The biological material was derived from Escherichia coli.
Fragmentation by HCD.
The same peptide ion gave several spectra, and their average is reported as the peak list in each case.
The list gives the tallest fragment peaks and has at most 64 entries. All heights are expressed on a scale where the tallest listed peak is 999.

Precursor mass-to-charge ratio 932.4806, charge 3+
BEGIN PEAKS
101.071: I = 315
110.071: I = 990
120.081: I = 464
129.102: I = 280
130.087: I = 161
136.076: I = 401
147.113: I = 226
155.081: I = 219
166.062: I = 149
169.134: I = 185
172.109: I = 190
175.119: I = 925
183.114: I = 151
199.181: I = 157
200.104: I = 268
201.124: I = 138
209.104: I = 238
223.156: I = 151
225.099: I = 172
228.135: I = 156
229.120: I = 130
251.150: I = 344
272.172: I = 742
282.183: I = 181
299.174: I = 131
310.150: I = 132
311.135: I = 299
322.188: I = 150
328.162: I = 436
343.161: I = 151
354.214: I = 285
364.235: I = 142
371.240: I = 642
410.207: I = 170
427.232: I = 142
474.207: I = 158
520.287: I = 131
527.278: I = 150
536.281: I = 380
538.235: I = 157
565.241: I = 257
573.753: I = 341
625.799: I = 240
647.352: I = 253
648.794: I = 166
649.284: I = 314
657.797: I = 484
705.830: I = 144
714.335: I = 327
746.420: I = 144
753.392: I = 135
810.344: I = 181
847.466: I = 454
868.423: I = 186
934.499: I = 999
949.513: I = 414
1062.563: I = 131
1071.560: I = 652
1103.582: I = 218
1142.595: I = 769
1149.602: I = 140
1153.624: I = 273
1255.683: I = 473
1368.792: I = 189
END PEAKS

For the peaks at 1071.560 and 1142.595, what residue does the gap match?
A residue mass of 71.037, that of alanine (A), matches the observed gap of 71.035.

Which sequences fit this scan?
QAQVVM(+15.99)HDQAPALIIAHSTVFEPVR plus a sodium ion in place of a proton (+21.982 Da), site not determined, 98%

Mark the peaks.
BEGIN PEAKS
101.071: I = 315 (a1)
110.071: I = 990 (imm. H)
120.081: I = 464 (imm. F)
129.102: I = 280 (unassigned)
130.087: I = 161 (unassigned)
136.076: I = 401 (unassigned)
147.113: I = 226 (unassigned)
155.081: I = 219 (unassigned)
166.062: I = 149 (unassigned)
169.134: I = 185 (unassigned)
172.109: I = 190 (a2)
175.119: I = 925 (y1)
183.114: I = 151 (internal TV-H2O)
199.181: I = 157 (unassigned)
200.104: I = 268 (b2)
201.124: I = 138 (internal TV)
209.104: I = 238 (internal AH)
223.156: I = 151 (unassigned)
225.099: I = 172 (internal HS)
228.135: I = 156 (internal QV)
229.120: I = 130 (unassigned)
251.150: I = 344 (unassigned)
272.172: I = 742 (unassigned)
282.183: I = 181 (internal PAL)
299.174: I = 131 (internal AQV)
310.150: I = 132 (b3-H2O)
311.135: I = 299 (b3-NH3)
322.188: I = 150 (internal IAH)
328.162: I = 436 (b3)
343.161: I = 151 (unassigned)
354.214: I = 285 (y3-NH3)
364.235: I = 142 (unassigned)
371.240: I = 642 (y3)
410.207: I = 170 (b4-NH3)
427.232: I = 142 (b4)
474.207: I = 158 (b8++)
520.287: I = 131 (unassigned)
527.278: I = 150 (y9-H2O++)
536.281: I = 380 (y9++)
538.235: I = 157 (b9++)
565.241: I = 257 (b10-NH3++)
573.753: I = 341 (b10++)
625.799: I = 240 (unassigned)
647.352: I = 253 (y5)
648.794: I = 166 (b12-H2O++)
649.284: I = 314 (b12-NH3++)
657.797: I = 484 (b12++)
705.830: I = 144 (b13-NH3++)
714.335: I = 327 (b13++)
746.420: I = 144 (y6)
753.392: I = 135 (unassigned)
810.344: I = 181 (unassigned)
847.466: I = 454 (y7)
868.423: I = 186 (unassigned)
934.499: I = 999 (y8)
949.513: I = 414 (unassigned)
1062.563: I = 131 (unassigned)
1071.560: I = 652 (y9)
1103.582: I = 218 (unassigned)
1142.595: I = 769 (y10)
1149.602: I = 140 (unassigned)
1153.624: I = 273 (unassigned)
1255.683: I = 473 (y11)
1368.792: I = 189 (unassigned)
END PEAKS